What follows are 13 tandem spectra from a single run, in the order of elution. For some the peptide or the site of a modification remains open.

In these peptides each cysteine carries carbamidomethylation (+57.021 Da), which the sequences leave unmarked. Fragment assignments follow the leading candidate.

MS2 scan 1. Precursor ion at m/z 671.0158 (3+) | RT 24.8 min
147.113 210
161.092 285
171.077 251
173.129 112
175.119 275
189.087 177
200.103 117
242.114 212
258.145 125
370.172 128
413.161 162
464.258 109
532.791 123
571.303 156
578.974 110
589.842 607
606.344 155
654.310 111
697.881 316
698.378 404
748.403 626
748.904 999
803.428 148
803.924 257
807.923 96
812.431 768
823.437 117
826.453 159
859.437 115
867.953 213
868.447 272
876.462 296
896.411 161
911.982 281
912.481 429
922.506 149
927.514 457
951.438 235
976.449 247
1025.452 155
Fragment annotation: 175.12 -> y1 +R; 826.45 -> y7; 589.84 -> y10^2+ +PVR; 697.88 -> y12^2+ +SE; 748.40 -> y13^2+ +T; 812.43 -> y14^2+ +Q; 876.46 -> y15^2+ +Q; 911.98 -> y16^2+ +A; 189.09 -> b2 +TS; 803.43 -> y14-H2O^2+; 803.92 -> y14-NH3^2+; 867.95 -> y15-NH3^2+; 171.08 -> b2-H2O; 242.11 -> b3-H2O; 370.17 -> b4-H2O; 161.09 -> a2; 200.10 -> int AQ; 698.38 -> y12^2+ isotope; 748.90 -> y13^2+ isotope; 868.45 -> y15-NH3^2+ isotope; 912.48 -> y16^2+ isotope
Proposed sequence: TSAQQTSEPVRPNNNVIR
Estimated confidence: 90%
Mods: none
Theoretical neutral mass: 2010.0243 Da
Order not shown by the fragments: T1-S2, S7-E8, P9-R11, P12-I17

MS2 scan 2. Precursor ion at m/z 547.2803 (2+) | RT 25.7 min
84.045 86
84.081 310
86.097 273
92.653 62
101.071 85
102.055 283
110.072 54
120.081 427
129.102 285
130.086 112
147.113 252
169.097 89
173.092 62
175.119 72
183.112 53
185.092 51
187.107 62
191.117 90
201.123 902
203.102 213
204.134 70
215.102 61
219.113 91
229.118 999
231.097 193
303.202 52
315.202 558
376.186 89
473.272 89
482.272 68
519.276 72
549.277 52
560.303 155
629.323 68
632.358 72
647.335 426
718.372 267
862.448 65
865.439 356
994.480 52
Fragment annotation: 147.11 -> y1 +K; 315.20 -> y3 +PA; 473.27 -> y5 +GT; 560.30 -> y6 +S; 647.34 -> y7 +S; 718.37 -> y8 +A; 865.44 -> y9 +F; 994.48 -> y10 +E; 229.12 -> b2 +VE; 376.19 -> b3 +F; 129.10 -> y1-H2O; 130.09 -> y1-NH3; 629.32 -> y7-H2O; 201.12 -> a2; 169.10 -> int PA; 191.12 -> int FA-CO; 219.11 -> int FA; 84.05 -> imm E-H2O; 84.08 -> imm K-NH3; 102.06 -> imm E; 120.08 -> imm F
Proposed sequence: VEFASSGTPAK
Estimated confidence: 99%
Mods: none
Theoretical neutral mass: 1092.5451 Da
Order not shown by the fragments: G7-T8, P9-A10

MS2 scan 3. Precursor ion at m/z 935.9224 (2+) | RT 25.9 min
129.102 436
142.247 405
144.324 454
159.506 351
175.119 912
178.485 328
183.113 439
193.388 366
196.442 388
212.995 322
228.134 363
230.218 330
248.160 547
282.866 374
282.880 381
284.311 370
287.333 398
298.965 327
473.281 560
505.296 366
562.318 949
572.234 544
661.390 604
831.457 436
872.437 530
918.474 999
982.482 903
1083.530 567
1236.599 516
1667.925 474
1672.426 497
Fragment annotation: 248.16 -> y2 +TK; 505.30 -> y5 +GTV; 562.32 -> y6 +G; 661.39 -> y7 +V; 982.48 -> y10 +SSM[Oxidation]; 1083.53 -> y11 +T; 228.13 -> b2 +LN; 572.23 -> b5 +DND; 129.10 -> y1-H2O; 831.46 -> y9-CH4SO
Proposed sequence: LNDNDSETSSM[Oxidation]VGGTVTK
Estimated confidence: 90%
Mods: oxidation on M11
Theoretical neutral mass: 1869.8262 Da
Order not shown by the fragments: L1-N2, D3-D5, S6-E7, S9-M11, G14-V16, T17-K18

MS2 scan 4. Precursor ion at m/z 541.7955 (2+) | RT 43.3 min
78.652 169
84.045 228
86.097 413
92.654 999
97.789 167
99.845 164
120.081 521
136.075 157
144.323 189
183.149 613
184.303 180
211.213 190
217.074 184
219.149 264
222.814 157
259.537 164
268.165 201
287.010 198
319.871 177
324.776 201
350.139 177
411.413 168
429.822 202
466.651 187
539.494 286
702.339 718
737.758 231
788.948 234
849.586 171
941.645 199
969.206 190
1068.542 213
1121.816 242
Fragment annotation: 702.34 -> y7; 268.17 -> b3 +GLP; 84.05 -> imm E-H2O; 86.10 -> imm L/I
Proposed sequence: GLPIPGSQGEK
Estimated confidence: 60%

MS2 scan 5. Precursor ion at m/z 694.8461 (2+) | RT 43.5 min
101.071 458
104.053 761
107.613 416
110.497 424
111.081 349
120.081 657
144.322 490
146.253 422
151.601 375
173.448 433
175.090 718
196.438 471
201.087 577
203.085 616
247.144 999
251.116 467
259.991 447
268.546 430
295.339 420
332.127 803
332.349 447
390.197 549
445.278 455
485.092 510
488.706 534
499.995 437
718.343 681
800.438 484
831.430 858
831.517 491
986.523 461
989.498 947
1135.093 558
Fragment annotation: 390.20 -> y3 +NEK; 986.52 -> y8; 203.09 -> b2 +MA; 332.13 -> b3 +E; 175.09 -> a2; 101.07 -> imm Q; 104.05 -> imm M
Proposed sequence: MAEALQNQLNEK
Estimated confidence: 90%
Mods: none
Theoretical neutral mass: 1387.6766 Da
Order not shown by the fragments: M1-A2, L5-L9, N10-K12

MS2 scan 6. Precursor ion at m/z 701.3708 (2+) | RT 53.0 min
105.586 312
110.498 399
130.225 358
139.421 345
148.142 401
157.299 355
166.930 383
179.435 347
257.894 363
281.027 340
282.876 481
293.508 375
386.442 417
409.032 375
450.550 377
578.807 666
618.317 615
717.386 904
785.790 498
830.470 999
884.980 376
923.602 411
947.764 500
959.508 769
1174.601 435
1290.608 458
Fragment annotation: 618.32 -> y5; 717.39 -> y6 +V; 830.47 -> y7 +I; 959.51 -> y8 +E; 1174.60 -> y10 +NT
Proposed sequence: LNNTEIVEQVSR
Estimated confidence: 90%
Mods: none
Theoretical neutral mass: 1400.7260 Da
Order not shown by the fragments: L1-N2, N3-T4, E8-R12

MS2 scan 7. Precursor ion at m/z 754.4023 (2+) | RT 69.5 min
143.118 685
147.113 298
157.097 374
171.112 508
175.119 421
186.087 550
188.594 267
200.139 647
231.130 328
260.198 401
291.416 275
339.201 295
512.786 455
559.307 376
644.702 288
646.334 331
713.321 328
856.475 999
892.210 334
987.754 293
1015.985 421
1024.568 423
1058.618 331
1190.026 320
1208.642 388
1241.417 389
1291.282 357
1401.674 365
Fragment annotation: 147.11 -> y1 +K; 260.20 -> y2 +I; 559.31 -> y5 +PSD; 646.33 -> y6 +S; 856.48 -> y8 +PL; 1024.57 -> y10 +PA; 512.79 -> y10^2+; 1208.64 -> y12 +PS; 171.11 -> b2 +GI; 143.12 -> a2
Proposed sequence: GIEPSPAPLSPSDIK
Estimated confidence: 99%
Mods: none
Theoretical neutral mass: 1506.7930 Da
Order not shown by the fragments: G1-I2, P4-S5, P6-A7, P8-L9, P11-D13

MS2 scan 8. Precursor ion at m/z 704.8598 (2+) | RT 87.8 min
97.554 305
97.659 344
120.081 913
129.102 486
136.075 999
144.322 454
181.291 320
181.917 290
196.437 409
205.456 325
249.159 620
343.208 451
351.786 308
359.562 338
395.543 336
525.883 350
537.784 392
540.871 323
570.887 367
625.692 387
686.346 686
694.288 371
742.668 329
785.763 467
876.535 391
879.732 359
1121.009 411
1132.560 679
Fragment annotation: 343.21 -> y3 +APR; 686.35 -> y6 +EVD; 1132.56 -> y10; 249.16 -> a2; 120.08 -> imm F; 136.08 -> imm Y
Proposed sequence: IYAEFVEVDAPR
Estimated confidence: 90%
Mods: none
Theoretical neutral mass: 1407.7034 Da
Order not shown by the fragments: I1-Y2, A3-V6, E7-D9, A10-R12

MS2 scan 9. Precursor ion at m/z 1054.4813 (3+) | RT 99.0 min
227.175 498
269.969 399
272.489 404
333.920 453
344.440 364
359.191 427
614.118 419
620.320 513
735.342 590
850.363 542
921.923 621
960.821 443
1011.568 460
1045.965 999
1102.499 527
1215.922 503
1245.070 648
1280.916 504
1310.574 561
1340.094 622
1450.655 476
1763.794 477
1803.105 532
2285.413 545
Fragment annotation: 620.32 -> y5; 735.34 -> y6 +D; 850.36 -> y7 +D; 1450.66 -> y12; 921.92 -> y16^2+; 1245.07 -> y22^2+; 1310.57 -> y23^2+ +M; 227.18 -> b2 +II
Proposed sequence: IIEEGMGQTISCPAHSCDILVDDNTVMR
Estimated confidence: 90%
Mods: only the fixed ones
Theoretical neutral mass: 3160.4297 Da
Order not shown by the fragments: E3-G5, G7-C12, P13-S16, C17-V21, N24-R28

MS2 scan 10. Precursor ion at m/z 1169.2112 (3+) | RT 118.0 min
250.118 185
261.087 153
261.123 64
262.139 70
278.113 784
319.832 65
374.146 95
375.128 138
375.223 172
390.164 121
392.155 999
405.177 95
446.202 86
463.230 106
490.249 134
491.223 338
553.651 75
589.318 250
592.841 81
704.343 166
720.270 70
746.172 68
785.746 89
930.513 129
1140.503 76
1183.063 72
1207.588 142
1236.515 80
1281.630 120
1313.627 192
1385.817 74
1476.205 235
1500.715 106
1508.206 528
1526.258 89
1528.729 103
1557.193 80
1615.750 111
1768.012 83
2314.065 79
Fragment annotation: 262.14 -> y2 +DK; 375.22 -> y3 +L; 490.25 -> y4 +D; 589.32 -> y5 +V; 704.34 -> y6 +D; 930.51 -> y8 +LI; 1528.73 -> y14; 1207.59 -> y22^2+; 1313.63 -> y24^2+ +PD; 1508.21 -> y27^2+ +PYE; 278.11 -> b2 +NY; 392.16 -> b3 +N; 491.22 -> b4 +V; 1281.63 -> y24-CH4SO^2+; 1476.21 -> y27-CH4SO^2+; 261.09 -> b2-NH3; 374.15 -> b3-H2O; 375.13 -> b3-NH3; 1557.19 -> b28-H2O^2+; 250.12 -> a2; 463.23 -> a4; 261.12 -> int PY; 390.16 -> int PYE
Proposed sequence: NYNVPYEPDAM[Oxidation]VRPEVSPGEEADLIDVDLDK
Estimated confidence: 90%
Mods: oxidation on M11
Theoretical neutral mass: 3504.6243 Da
Order not shown by the fragments: N1-Y2, P5-E7, P8-D9, A10-S17, P18-D23, D30-K31

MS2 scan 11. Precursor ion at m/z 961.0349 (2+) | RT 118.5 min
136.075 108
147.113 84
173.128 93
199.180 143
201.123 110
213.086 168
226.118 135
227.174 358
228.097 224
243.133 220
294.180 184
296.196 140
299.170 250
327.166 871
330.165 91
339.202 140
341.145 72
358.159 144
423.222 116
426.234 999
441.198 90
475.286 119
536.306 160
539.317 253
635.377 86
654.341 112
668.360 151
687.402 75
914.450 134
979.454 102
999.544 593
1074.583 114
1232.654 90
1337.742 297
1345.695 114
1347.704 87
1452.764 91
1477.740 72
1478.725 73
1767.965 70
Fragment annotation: 147.11 -> y1 +K; 687.40 -> y6; 999.54 -> y10; 1337.74 -> y13 +PQL; 1452.76 -> y14 +D; 227.17 -> b2 +LL; 201.12 -> y2-NH3; 199.18 -> a2; 339.20 -> int PQL; 341.15 -> int DPQ; 358.16 -> int LED; 426.23 -> int QLPS; 539.32 -> int PSGALI
Proposed sequence: LLLEDPQLPSGALIDQAK
Estimated confidence: 90%
Mods: none
Theoretical neutral mass: 1920.0568 Da
Order not shown by the fragments: L3-E4, P6-L8, P9-A12, L13-A17

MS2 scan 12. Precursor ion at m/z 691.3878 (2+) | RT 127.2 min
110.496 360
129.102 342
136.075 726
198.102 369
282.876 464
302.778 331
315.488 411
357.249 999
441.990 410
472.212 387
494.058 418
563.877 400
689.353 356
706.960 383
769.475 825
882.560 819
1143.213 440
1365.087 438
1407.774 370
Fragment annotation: 357.25 -> y3 +PLK; 769.48 -> y7; 882.56 -> y8 +I; 129.10 -> y1-H2O
Proposed sequence: DNNGVIGLLEPLK
Estimated confidence: 90%
Mods: none
Theoretical neutral mass: 1380.7613 Da
Order not shown by the fragments: D1-V5, G7-E10, P11-K13

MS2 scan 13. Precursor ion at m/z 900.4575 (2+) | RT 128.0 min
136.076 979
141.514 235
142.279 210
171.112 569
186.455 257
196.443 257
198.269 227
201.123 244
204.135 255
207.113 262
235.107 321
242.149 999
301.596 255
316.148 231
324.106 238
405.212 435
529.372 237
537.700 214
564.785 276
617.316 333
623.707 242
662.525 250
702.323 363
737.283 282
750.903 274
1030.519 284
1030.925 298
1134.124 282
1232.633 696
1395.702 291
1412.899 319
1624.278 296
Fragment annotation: 204.14 -> y2 +GK; 529.37 -> y5 +IVL; 1232.63 -> y11; 1395.70 -> y12 +Y; 171.11 -> b2 +AV; 242.15 -> b3 +A; 405.21 -> b4 +Y; 207.11 -> int AY-CO; 235.11 -> int AY; 136.08 -> imm Y
Proposed sequence: AVAYYPDM[Oxidation]VNMIVLGK
Estimated confidence: 50%
Other candidates: AVAYYPDMVNM[Oxidation]IVLGK [35%]

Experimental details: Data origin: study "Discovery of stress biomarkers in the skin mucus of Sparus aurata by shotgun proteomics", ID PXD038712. This one is from Sparus aurata. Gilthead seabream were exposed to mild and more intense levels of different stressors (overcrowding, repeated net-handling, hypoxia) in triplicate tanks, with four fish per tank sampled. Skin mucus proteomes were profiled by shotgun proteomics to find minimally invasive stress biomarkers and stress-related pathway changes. Sample conditions: material: skin mucus; treatment: hypoxia. The protein sample was treated with trypsin for digestion. The mass spectrometer used for acquisition was Q Exactive.